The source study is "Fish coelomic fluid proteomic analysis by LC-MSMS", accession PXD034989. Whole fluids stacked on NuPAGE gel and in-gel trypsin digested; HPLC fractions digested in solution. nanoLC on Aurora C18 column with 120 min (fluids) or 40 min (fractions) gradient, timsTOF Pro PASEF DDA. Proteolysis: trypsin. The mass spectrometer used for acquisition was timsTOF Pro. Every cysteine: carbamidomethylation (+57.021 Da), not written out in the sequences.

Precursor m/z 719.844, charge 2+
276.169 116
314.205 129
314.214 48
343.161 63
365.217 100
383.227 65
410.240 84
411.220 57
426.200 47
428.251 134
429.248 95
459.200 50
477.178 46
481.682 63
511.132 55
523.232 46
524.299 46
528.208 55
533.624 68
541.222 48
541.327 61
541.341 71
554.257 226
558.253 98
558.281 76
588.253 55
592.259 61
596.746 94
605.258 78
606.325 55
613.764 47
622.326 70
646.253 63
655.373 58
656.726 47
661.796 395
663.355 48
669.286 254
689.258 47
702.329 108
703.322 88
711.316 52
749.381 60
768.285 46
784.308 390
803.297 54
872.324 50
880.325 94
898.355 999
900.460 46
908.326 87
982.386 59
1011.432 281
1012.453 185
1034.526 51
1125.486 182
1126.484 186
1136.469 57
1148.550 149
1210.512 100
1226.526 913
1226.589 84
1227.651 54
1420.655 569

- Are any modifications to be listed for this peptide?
  None.

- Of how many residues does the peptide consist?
  It contains 12 residues.

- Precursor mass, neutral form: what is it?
  That works out to 1437.673 Da: (m/z − 1.00728) × 2.

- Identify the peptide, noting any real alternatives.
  {"VITNINDDYDTR": "99%"}

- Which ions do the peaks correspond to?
  m/z 276.169: y2
m/z 314.205: b3
m/z 343.161: IND internal
m/z 410.240: b4-H2O
m/z 411.220: b4-NH3
m/z 428.251: b4
m/z 524.299: b5-NH3
m/z 541.341: b5
m/z 554.257: y4
m/z 605.258: y10-NH3²⁺
m/z 613.764: y10²⁺
m/z 655.373: b6
m/z 661.796: y11-NH3²⁺
m/z 669.286: y5
m/z 784.308: y6
m/z 898.355: y7
m/z 1011.432: y8
m/z 1125.486: y9
m/z 1126.484: y9 13C
m/z 1226.526: y10